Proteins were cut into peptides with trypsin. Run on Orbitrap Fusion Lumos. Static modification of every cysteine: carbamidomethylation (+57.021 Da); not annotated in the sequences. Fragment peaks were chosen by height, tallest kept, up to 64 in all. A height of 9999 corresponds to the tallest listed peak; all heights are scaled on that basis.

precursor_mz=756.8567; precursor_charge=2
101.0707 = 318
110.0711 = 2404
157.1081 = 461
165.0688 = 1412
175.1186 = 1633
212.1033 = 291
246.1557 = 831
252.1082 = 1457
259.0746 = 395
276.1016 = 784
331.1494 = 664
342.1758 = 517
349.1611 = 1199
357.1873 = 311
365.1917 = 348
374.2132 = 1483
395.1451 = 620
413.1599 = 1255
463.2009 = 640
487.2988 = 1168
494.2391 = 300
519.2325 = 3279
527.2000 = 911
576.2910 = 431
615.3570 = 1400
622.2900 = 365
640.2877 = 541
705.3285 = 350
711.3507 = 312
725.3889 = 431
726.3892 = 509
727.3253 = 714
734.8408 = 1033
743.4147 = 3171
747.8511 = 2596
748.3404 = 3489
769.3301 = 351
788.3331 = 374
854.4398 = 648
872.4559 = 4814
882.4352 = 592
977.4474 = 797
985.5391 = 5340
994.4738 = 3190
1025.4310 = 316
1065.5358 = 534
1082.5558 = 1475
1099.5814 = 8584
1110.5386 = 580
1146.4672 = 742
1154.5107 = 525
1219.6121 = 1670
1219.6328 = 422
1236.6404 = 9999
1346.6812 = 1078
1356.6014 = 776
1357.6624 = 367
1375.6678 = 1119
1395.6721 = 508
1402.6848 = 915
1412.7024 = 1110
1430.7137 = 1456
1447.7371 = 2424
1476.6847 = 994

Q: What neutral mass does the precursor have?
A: Evaluating 2 × (m/z − 1.00728) gives 1511.699 Da.

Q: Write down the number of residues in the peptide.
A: It has 13 residues.

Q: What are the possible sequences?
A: RPLPCTPGDCPSR 0.99

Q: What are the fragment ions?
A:
157.1081	y1-H2O
175.1186	y1
342.1758	y3-NH3
519.2325	y4
747.8511	precursor-H2O(2+)
748.3404	precursor-NH3(2+)
788.3331	y7
977.4474	b9-NH3
994.4738	b9
1146.4672	y10
1154.5107	b10
1356.6014	y12